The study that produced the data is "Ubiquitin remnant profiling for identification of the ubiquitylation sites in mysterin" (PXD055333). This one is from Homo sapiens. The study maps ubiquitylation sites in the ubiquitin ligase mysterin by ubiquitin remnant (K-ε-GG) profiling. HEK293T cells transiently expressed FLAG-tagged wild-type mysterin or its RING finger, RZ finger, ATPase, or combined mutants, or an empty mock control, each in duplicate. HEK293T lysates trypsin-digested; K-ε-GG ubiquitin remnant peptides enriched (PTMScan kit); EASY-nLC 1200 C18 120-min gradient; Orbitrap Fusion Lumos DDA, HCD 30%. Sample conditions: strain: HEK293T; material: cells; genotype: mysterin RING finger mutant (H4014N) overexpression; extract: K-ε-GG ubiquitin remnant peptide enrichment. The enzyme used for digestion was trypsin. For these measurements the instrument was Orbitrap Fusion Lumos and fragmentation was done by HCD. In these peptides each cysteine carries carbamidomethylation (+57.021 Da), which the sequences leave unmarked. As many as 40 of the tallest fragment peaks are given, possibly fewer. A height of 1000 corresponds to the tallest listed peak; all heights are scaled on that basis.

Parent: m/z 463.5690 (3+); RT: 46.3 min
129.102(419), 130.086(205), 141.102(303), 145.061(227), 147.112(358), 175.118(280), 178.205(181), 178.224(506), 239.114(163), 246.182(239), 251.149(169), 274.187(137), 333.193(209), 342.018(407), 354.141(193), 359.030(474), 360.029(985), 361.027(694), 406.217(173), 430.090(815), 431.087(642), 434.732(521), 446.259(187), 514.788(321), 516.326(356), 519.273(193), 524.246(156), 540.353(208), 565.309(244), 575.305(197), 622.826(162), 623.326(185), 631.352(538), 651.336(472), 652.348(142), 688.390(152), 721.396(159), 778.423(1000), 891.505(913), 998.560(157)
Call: SGDTHLFDK(+114.04)VR - 0.99
Mods: a diglycine remnant of ubiquitin on K9 | Share of listed intensity explained: 37% | Bond coverage: 10 of 10 | Neutral mass: 1387.685 Da
Fragment assignments: 175.118 = y1, 274.187 = y2, 516.326 = y3, 631.352 = y4, 778.423 = y5, 891.505 = y6, 446.259 = y6^2, 514.788 = y7^2, 565.309 = y8^2, 622.826 = y9^2, 651.336 = y10^2, 145.061 = b2, 354.141 = internal-DTH, 623.326 = y9^2+i